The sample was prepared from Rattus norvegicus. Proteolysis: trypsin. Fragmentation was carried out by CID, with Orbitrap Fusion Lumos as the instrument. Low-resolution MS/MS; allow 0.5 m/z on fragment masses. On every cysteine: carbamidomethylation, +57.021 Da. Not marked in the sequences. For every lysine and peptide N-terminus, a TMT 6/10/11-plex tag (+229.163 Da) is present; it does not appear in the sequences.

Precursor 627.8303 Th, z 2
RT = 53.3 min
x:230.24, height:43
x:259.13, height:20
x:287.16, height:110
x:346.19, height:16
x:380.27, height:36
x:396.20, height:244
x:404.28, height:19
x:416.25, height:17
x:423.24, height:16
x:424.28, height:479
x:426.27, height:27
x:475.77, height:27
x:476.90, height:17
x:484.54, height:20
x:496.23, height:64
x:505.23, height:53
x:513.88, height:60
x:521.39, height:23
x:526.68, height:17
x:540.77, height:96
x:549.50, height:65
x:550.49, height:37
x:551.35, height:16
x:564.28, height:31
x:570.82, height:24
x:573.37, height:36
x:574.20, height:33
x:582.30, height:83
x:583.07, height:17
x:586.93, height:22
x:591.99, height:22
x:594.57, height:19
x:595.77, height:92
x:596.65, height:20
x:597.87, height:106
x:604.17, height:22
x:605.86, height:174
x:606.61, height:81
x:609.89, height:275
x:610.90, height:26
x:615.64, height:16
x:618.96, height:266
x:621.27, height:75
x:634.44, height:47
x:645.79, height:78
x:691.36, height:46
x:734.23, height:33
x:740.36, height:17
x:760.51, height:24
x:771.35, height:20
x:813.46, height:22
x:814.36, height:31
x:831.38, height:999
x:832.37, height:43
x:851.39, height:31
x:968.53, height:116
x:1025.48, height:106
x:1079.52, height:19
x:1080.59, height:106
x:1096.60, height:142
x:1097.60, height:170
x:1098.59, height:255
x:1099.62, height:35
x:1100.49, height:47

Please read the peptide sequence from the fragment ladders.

Precursor m/z 627.8303 at 2+ works out to 1253.646 Da neutral mass.

The y series is read from the C-terminus and starts from water plus a proton (19.018):
y ion 404.28: +385.26 = an unassigned stretch
y ion 564.28: +160.00 = C(+57.02)
y ion 621.27: +56.99 = G
y ion 831.38: +210.11 = a gap that could be L/I + P
y ion 968.53: +137.15 = H
Step from the final y ion to the whole peptide (MH+): 286.12 = G with the terminal +229.16

Reading the b ions from the N-terminus, with a proton (1.007) as the start:
b1 287.16: +286.15 = G with the terminal +229.16
b2 424.28: +137.12 = H
b3 521.39: +97.11 = P
b4 634.44: +113.05 = L/I
b5 691.36: +56.92 = G
b6 851.39: +160.03 = C(+57.02)
b ion 1080.59: +229.20 = a gap that could be D + N, or Q + T
Last b -> MH+ - H2O (whole peptide): 156.05 = R

The steps fix GHPLGC[229.20]R, where a mass stands for residues that they leave open. L stands for leucine or isoleucine, which have the same mass.

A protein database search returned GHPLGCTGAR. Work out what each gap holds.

Gap 229.20 -> TGA (229.106)
Whole peptide: calculated 1253.650 Da, measured 1253.646.

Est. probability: 0.99
Peak annotations:
mz,ion
287.16,b1
396.20,a2
404.28,y4
424.28,b2
521.39,b3
540.77,b9++
564.28,y5
604.17,y6-NH3
618.96,precursor-H2O++
621.27,y6
634.44,b4
691.36,b5
813.46,y8-H2O
814.36,y8-NH3
831.38,y8
832.37,y8 isotope
851.39,b6
968.53,y9
1080.59,b9